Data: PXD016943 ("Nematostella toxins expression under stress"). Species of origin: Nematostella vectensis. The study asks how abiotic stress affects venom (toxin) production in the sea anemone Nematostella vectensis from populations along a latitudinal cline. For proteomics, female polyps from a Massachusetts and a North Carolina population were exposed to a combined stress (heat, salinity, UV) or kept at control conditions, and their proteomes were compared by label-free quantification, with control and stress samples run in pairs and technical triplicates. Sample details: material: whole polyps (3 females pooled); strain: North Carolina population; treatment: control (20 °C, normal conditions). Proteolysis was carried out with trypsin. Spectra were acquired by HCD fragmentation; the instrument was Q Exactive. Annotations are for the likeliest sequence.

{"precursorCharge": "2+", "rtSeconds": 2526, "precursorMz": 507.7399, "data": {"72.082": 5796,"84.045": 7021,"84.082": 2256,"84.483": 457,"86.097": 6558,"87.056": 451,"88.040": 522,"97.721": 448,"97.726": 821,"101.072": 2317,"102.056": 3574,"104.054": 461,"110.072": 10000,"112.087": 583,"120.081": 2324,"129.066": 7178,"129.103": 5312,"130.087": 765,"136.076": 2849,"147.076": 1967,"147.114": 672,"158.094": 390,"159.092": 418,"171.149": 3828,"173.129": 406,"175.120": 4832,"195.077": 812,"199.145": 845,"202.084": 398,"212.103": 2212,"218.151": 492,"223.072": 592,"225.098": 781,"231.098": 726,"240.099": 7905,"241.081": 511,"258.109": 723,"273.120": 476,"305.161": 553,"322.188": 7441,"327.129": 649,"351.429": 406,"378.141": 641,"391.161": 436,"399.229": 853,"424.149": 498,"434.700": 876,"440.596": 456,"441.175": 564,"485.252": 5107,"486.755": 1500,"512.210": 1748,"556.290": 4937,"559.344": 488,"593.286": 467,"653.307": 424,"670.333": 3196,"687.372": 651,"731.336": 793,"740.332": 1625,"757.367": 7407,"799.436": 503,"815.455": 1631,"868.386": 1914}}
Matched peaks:
m/z 175.120: y1 +R
m/z 322.188: y2 +F
m/z 485.252: y3 +Y
m/z 556.290: y4 +A
m/z 670.333: y5 +N
m/z 757.367: y6 +S
m/z 258.109: b2 +EQ
m/z 158.094: y1-17
m/z 305.161: y2-17
m/z 653.307: y5-17
m/z 740.332: y6-17
m/z 434.700: y7-17^2+
m/z 240.099: b2-18
m/z 241.081: b2-17
m/z 327.129: b3-18
m/z 441.175: b4-18
m/z 512.210: b5-18
m/z 102.056: a1
m/z 202.084: internal-SN
m/z 273.120: internal-SNA
m/z 84.045: imm. E-18
m/z 87.056: imm. N
m/z 101.072: imm. Q
m/z 112.087: imm. R-17
m/z 120.081: imm. F
m/z 136.076: imm. Y
Call: EQSNAYFR
Chance of being right: 99%
Alternatives: none
Chemical formula: C44H63N13O15; Calculated monoisotopic mass: 1013.4567 Da; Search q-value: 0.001; Precursor neutral mass: 1013.465 Da; Stretches of unproven order: E1-Q2